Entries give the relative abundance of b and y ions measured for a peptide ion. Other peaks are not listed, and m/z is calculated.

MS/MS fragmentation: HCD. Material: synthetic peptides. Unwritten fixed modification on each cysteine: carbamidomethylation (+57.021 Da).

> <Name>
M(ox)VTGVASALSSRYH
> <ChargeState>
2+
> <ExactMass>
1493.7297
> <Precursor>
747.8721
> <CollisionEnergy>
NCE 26
m/z | relative abundance | Annotation
----- | ----- | -----
156.077 | 21 | y1
247.111 | 50 | b2
319.140 | 7 | y2
348.159 | 24 | b3
405.180 | 22 | b4
475.241 | 5 | y3
496.251 | 3 | y9 2+
504.249 | 32 | b5
545.786 | 1 | y10 2+
562.273 | 12 | y4
574.296 | 7 | y11 2+
575.286 | 14 | b6
588.806 | 1 | b12 2+
624.820 | 44 | y12 2+
649.305 | 37 | y5
662.318 | 6 | b7
670.337 | 3 | b13 2+
674.354 | 4 | y13 2+
733.355 | 5 | b8
762.389 | 32 | y6
833.426 | 27 | y7
846.439 | 7 | b9
920.458 | 59 | y8
991.496 | 100 | y9
1090.564 | 13 | y10
1147.585 | 36 | y11
1176.604 | 6 | b12
1248.633 | 53 | y12
1339.667 | 13 | b13
1347.702 | 2 | y13

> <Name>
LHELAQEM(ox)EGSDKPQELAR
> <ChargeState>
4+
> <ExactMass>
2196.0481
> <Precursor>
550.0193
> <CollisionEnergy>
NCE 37
m/z | relative abundance | Annotation
----- | ----- | -----
175.119 | 25 | y1
246.156 | 7 | y2
251.150 | 38 | b2
357.201 | 14 | y6 2+
359.240 | 12 | y3
380.193 | 33 | b3
421.248 | 13 | y7 2+
488.283 | 10 | y4
493.277 | 20 | b4
522.278 | 15 | y9 2+
550.788 | 49 | y10 2+
564.314 | 28 | b5
615.310 | 21 | y11 2+
692.373 | 15 | b6
713.394 | 100 | y6
821.415 | 12 | b7

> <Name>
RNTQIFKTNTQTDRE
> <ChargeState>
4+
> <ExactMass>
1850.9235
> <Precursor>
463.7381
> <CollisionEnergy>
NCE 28
m/z | relative abundance | Annotation
----- | ----- | -----
148.060 | 5 | y1
186.603 | 1 | b3 2+
250.632 | 11 | b4 2+
260.622 | 4 | y4 2+
271.151 | 15 | b2
304.162 | 14 | y2
307.174 | 2 | b5 2+
324.651 | 2 | y5 2+
372.199 | 16 | b3
375.175 | 2 | y6 2+
419.188 | 20 | y3
451.565 | 1 | y11 3+
478.588 | 1 | b12 3+
495.280 | 4 | b8 2+
500.258 | 64 | b4
520.236 | 100 | y4
546.768 | 10 | y9 2+
552.301 | 21 | b9 2+
568.964 | 1 | b14 3+
613.342 | 16 | b5
620.302 | 25 | y10 2+
648.295 | 13 | y5
666.855 | 2 | b11 2+
676.844 | 12 | y11 2+
749.342 | 2 | y6
760.410 | 12 | b6
863.385 | 2 | y7
888.505 | 2 | b7
964.433 | 7 | y8
989.553 | 1 | b8
1092.528 | 1 | y9

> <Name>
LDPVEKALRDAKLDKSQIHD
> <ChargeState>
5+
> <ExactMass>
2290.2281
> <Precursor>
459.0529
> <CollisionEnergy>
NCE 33
m/z | relative abundance | Annotation
----- | ----- | -----
134.045 | 19 | y1
229.118 | 70 | b2
271.104 | 100 | y2
326.171 | 16 | b3
361.865 | 3 | y9 3+
364.190 | 24 | y6 2+
384.188 | 18 | y3
385.544 | 25 | y10 3+
446.258 | 15 | b12 3+
478.246 | 27 | y8 2+
483.952 | 4 | b13 3+
513.614 | 3 | y13 3+
522.295 | 3 | b14 3+
537.293 | 17 | y14 3+
542.293 | 10 | y9 2+
569.317 | 20 | b10 2+
577.812 | 20 | y10 2+
579.992 | 38 | y15 3+
599.278 | 50 | y5
623.006 | 100 | y16 3+
656.029 | 73 | y17 3+
668.883 | 16 | b12 2+
674.385 | 7 | b18 3+
688.380 | 8 | y18 3+
725.425 | 4 | b13 2+
727.373 | 25 | y6
769.918 | 4 | y13 2+
805.436 | 15 | y14 2+
842.400 | 17 | y7
869.484 | 9 | y15 2+
934.005 | 4 | y16 2+
955.484 | 7 | y8

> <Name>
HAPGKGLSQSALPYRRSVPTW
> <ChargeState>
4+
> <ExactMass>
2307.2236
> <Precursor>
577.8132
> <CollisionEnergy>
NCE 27
m/z | relative abundance | Annotation
----- | ----- | -----
205.097 | 2 | y1
209.103 | 36 | b2
246.140 | 1 | b5 2+
331.193 | 5 | b7 2+
363.178 | 1 | b4
374.709 | 1 | b8 2+
403.198 | 2 | y3
438.738 | 1 | b9 2+
491.272 | 2 | b5
548.294 | 1 | b6
574.315 | 4 | b12 2+
649.358 | 2 | y17 3+
661.378 | 1 | b7
668.366 | 4 | y18 3+
668.369 | 4 | b19 3+
673.372 | 3 | y11 2+
700.716 | 100 | y19 3+
702.052 | 2 | b20 3+
716.888 | 13 | y12 2+
724.396 | 19 | y20 3+
780.918 | 8 | y13 2+
824.434 | 17 | y14 2+
880.976 | 2 | y15 2+
909.487 | 7 | y16 2+
1002.045 | 1 | y18 2+
1002.050 | 1 | b19 2+

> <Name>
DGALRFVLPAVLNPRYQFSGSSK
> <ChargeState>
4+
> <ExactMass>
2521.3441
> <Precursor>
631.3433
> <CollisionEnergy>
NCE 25
m/z | relative abundance | Annotation
----- | ----- | -----
147.113 | 2 | y1
173.056 | 1 | b2
244.093 | 3 | b3
330.677 | 1 | b6 2+
380.211 | 13 | b7 2+
436.753 | 16 | b8 2+
485.279 | 4 | b9 2+
494.928 | 1 | y13 3+
513.278 | 1 | b5
520.798 | 4 | b10 2+
550.958 | 100 | y15 3+
570.332 | 5 | b11 2+
578.791 | 10 | y10 2+
588.653 | 8 | y16 3+
635.812 | 12 | y11 2+
660.346 | 4 | b6
692.354 | 15 | y12 2+
722.732 | 1 | y19 3+
732.422 | 1 | b14 2+
734.732 | 1 | b20 3+
741.889 | 11 | y13 2+
759.415 | 28 | b7
760.427 | 15 | y20 3+
777.407 | 12 | y14 2+
784.106 | 1 | y21 3+
825.934 | 99 | y15 2+
872.499 | 33 | b8
882.476 | 6 | y16 2+
1040.589 | 3 | b10

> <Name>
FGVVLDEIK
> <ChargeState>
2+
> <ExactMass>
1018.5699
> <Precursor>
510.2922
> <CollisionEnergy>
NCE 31
m/z | relative abundance | Annotation
----- | ----- | -----
147.113 | 14 | y1
205.097 | 50 | b2
260.197 | 18 | y2
304.166 | 37 | b3
389.239 | 7 | y3
403.234 | 4 | b4
408.247 | 2 | y7 2+
504.266 | 16 | y4
617.350 | 58 | y5
716.419 | 100 | y6
815.487 | 28 | y7
872.509 | 69 | y8

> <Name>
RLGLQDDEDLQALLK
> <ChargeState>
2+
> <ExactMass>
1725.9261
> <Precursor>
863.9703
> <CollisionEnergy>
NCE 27
m/z | relative abundance | Annotation
----- | ----- | -----
147.113 | 27 | y1
260.197 | 37 | y2
373.281 | 15 | y3
444.318 | 15 | y4
521.744 | 7 | b9 2+
568.357 | 3 | b5
578.286 | 17 | b10 2+
642.315 | 55 | b11 2+
677.833 | 100 | b12 2+
683.383 | 16 | b6
685.461 | 27 | y6
734.376 | 23 | b13 2+
790.918 | 10 | b14 2+
927.453 | 3 | b8
929.530 | 13 | y8
1042.480 | 42 | b9
1155.564 | 19 | b10
1283.623 | 13 | b11
1354.660 | 26 | b12
1467.744 | 30 | b13
1580.828 | 18 | b14

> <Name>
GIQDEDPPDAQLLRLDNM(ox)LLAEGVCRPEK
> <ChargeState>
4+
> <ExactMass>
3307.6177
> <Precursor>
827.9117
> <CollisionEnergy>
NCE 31
m/z | relative abundance | Annotation
----- | ----- | -----
147.113 | 3 | y1
171.113 | 12 | b2
299.171 | 11 | b3
373.208 | 4 | y3
414.198 | 5 | b4
423.219 | 3 | y7 2+
487.740 | 4 | y8 2+
523.258 | 4 | y9 2+
529.309 | 2 | y4
543.241 | 3 | b5
579.800 | 4 | y10 2+
636.342 | 1 | y11 2+
658.268 | 3 | b6
689.340 | 7 | y5
709.860 | 1 | y12 2+
766.882 | 2 | y13 2+
788.408 | 4 | y6
819.758 | 1 | y21 3+
845.430 | 19 | y7
852.109 | 11 | y22 3+
884.460 | 100 | y23 3+
922.802 | 5 | y24 3+
958.988 | 2 | y16 2+
965.816 | 1 | y25 3+
974.472 | 15 | y8
1004.158 | 1 | y26 3+
1015.530 | 2 | y17 2+
1045.510 | 28 | y9
1072.072 | 2 | y18 2+
1136.101 | 4 | y19 2+
1158.594 | 9 | y10
1171.620 | 3 | y20 2+
1229.133 | 3 | y21 2+
1271.678 | 1 | y11
1277.659 | 10 | y22 2+
1326.186 | 4 | y23 2+
1532.756 | 1 | y13

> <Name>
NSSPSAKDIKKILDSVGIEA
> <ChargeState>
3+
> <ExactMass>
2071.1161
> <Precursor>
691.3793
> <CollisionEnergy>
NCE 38
m/z | relative abundance | Annotation
----- | ----- | -----
202.082 | 100 | b2
219.098 | 28 | y2
289.114 | 17 | b3
332.182 | 3 | y3
544.236 | 2 | b6
578.820 | 3 | b11 2+
635.362 | 5 | b12 2+
643.390 | 2 | y12 2+
691.904 | 5 | b13 2+
749.417 | 5 | b14 2+
787.358 | 13 | b8
792.933 | 6 | b15 2+
842.467 | 4 | b16 2+
870.978 | 27 | b17 2+
900.442 | 7 | b9
927.520 | 4 | b18 2+
1028.537 | 3 | b10
1382.800 | 2 | b13

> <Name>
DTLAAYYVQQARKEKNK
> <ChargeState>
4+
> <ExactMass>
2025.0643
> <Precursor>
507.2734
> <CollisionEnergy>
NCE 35
m/z | relative abundance | Annotation
----- | ----- | -----
147.113 | 21 | y1
217.082 | 45 | b2
261.156 | 17 | y2
268.168 | 1 | y6 3+
330.166 | 7 | b3
377.219 | 1 | y9 3+
389.251 | 7 | y3
401.203 | 9 | b4
401.748 | 1 | y6 2+
410.242 | 4 | y10 3+
437.267 | 5 | y7 2+
464.597 | 7 | y11 3+
472.240 | 9 | b5
501.296 | 20 | y8 2+
518.293 | 3 | y4
518.951 | 14 | y12 3+
542.630 | 8 | y13 3+
565.325 | 59 | y9 2+
589.313 | 2 | b15 3+
604.004 | 2 | y15 3+
614.860 | 83 | y10 2+
635.304 | 4 | b6
646.388 | 3 | y5
696.391 | 100 | y11 2+
777.923 | 49 | y12 2+
802.489 | 2 | y6
813.442 | 53 | y13 2+
848.960 | 22 | y14 2+
873.526 | 3 | y7
1001.585 | 3 | y8
1129.644 | 3 | y9

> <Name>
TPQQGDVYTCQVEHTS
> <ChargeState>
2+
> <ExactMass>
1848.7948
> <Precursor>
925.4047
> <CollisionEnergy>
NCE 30
m/z | relative abundance | Annotation
----- | ----- | -----
199.108 | 60 | b2
207.098 | 7 | y2
327.166 | 54 | b3
344.156 | 100 | y3
455.225 | 62 | b4
473.199 | 53 | y4
512.246 | 25 | b5
572.267 | 30 | y5
627.273 | 57 | b6
700.326 | 16 | y6
726.342 | 38 | b7
822.360 | 41 | b14 2+
826.354 | 10 | y14 2+
860.357 | 40 | y7
872.883 | 20 | b15 2+
874.881 | 59 | y15 2+
889.405 | 24 | b8
961.404 | 78 | y8
990.453 | 13 | b9
1124.468 | 85 | y9
1150.483 | 8 | b10
1223.536 | 32 | y10
1278.542 | 14 | b11
1338.563 | 14 | y11
1395.584 | 72 | y12
1506.653 | 42 | b13
1523.643 | 17 | y13

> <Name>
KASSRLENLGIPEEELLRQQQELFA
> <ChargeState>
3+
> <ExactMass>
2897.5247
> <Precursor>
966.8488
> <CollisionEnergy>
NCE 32
m/z | relative abundance | Annotation
----- | ----- | -----
200.139 | 3 | b2
237.123 | 100 | y2
350.207 | 7 | y3
443.741 | 6 | b8 2+
500.283 | 11 | b9 2+
528.793 | 76 | b10 2+
530.305 | 4 | b5
585.336 | 86 | b11 2+
633.862 | 5 | b12 2+
698.383 | 4 | b13 2+
762.904 | 5 | b14 2+
772.431 | 9 | b7
827.426 | 11 | b15 2+
883.968 | 7 | b16 2+
886.474 | 4 | b8
940.510 | 5 | b17 2+
999.558 | 4 | b9
1018.560 | 13 | b18 2+
1019.527 | 19 | y8
1056.580 | 35 | b10
1082.590 | 7 | b19 2+
1132.611 | 14 | y9
1146.619 | 20 | b20 2+
1169.664 | 63 | b11
1210.648 | 12 | b21 2+
1245.695 | 5 | y10
1275.170 | 65 | b22 2+
1331.712 | 22 | b23 2+